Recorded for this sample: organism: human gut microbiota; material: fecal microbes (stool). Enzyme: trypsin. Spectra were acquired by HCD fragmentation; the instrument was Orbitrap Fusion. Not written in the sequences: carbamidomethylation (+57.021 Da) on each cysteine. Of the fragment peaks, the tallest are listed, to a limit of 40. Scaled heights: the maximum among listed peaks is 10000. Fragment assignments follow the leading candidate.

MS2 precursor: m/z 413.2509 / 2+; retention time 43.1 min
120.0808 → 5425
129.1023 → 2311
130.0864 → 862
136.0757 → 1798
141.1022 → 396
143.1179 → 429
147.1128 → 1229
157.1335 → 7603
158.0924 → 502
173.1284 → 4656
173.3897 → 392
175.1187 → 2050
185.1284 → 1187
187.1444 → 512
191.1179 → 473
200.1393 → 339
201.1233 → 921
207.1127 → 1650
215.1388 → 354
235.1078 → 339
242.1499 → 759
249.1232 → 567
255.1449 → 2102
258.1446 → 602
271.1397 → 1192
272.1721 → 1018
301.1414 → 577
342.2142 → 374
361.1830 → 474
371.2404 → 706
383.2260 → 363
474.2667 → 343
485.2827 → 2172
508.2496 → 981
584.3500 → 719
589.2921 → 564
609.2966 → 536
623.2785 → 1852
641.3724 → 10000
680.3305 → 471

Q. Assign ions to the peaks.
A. {"y1 +R": 175.1187, "y2 +P": 272.1721, "y3 +V": 371.2404, "y4 +N": 485.2827, "y5 +V": 584.3500, "y6 +G": 641.3724, "b2 +AI": 185.1284, "b3 +G": 242.1499, "y1-NH3": 158.0924, "y2-NH3": 255.1449, "a2": 157.1335, "internal GVN": 271.1397}

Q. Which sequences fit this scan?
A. AIGVNVPR, confident

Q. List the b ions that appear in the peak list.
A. b2 and b3.

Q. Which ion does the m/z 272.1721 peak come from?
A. m/z 272.1721 = y2; the last 2 residues (PR), charge 1+.

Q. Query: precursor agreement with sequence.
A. A theoretical m/z of 413.2507 puts the error at +0.5 ppm.